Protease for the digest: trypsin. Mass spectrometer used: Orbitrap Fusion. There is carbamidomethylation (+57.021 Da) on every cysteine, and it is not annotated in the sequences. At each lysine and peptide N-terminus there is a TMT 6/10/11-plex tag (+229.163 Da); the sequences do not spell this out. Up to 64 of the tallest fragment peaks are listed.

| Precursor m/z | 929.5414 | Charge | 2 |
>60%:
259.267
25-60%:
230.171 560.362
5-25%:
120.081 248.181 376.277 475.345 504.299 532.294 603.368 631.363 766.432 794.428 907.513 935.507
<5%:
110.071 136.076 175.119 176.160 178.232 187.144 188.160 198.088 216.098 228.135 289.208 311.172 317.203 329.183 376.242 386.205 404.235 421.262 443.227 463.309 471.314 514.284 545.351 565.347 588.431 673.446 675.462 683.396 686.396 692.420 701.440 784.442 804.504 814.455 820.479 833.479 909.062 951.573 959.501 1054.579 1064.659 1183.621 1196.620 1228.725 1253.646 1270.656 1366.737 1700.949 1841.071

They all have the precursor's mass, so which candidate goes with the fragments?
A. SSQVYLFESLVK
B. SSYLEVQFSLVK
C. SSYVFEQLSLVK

Answer A: SSQVYLFESLVK. Matched b and y ions by option: 16 for A, 8 for B and 8 for C.

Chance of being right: 99%
Marked peaks: 120.081 (immonium F), 136.076 (immonium Y), 230.171 (tag ion), 289.208 (a(1)), 317.203 (b(1)), 376.242 (a(2)), 376.277 (y(1)), 404.235 (b(2)), 475.345 (y(2)), 504.299 (a(3)), 514.284 (b(3)-18), 532.294 (b(3)), 588.431 (y(3)), 603.368 (a(4)), 631.363 (b(4)), 675.462 (y(4)), 766.432 (a(5)), 794.428 (b(5)), 804.504 (y(5)), 907.513 (b(6)), 951.573 (y(6)), 1054.579 (b(7)), 1064.659 (y(7)), 1183.621 (b(8)), 1270.656 (b(9))